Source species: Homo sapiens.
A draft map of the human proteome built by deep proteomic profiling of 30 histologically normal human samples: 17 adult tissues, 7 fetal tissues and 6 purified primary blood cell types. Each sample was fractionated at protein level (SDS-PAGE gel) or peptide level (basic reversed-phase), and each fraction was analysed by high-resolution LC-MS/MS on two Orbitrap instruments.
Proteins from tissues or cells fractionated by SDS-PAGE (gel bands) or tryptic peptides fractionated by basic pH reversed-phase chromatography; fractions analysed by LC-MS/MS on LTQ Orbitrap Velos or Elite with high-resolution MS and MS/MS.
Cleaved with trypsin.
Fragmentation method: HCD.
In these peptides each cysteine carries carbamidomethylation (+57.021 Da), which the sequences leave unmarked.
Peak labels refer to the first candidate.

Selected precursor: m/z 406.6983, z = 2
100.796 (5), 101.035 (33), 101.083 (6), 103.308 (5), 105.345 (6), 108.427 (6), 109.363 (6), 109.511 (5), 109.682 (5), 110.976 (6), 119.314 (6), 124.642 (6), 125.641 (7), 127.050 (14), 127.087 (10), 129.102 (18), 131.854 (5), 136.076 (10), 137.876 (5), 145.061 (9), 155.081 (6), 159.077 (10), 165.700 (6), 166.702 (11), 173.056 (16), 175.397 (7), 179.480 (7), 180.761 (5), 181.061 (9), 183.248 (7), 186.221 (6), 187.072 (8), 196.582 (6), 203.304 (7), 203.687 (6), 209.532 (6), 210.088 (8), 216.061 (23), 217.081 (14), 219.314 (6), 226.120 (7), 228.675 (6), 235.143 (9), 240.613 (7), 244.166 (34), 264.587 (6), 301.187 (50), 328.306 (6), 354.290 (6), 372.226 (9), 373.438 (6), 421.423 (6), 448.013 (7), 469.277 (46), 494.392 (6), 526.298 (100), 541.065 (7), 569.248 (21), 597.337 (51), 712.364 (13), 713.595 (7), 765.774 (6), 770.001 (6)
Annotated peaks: 101.035: b1; 127.087: internal-GP-CO; 129.102: y1-H2O; 155.081: internal-GP; 159.077: internal-DA-CO; 187.072: internal-DA; 216.061: b2; 226.120: internal-AGP; 235.143: y5^2+; 244.166: y2; 301.187: y3; 372.226: y4; 469.277: y5; 526.298: y6; 597.337: y7; 712.364: y8
Suggested sequence: [Carbamyl]-GDAGPAGPK
ID confidence: 0.99
Elemental formula: C33H53N11O13
Calculated mass: 811.3824 Da
Backbone bonds with an ion: 7 of 8
Protein: Collagen alpha-1(I) chain (COL1A1, P02452)
Taxon: Homo sapiens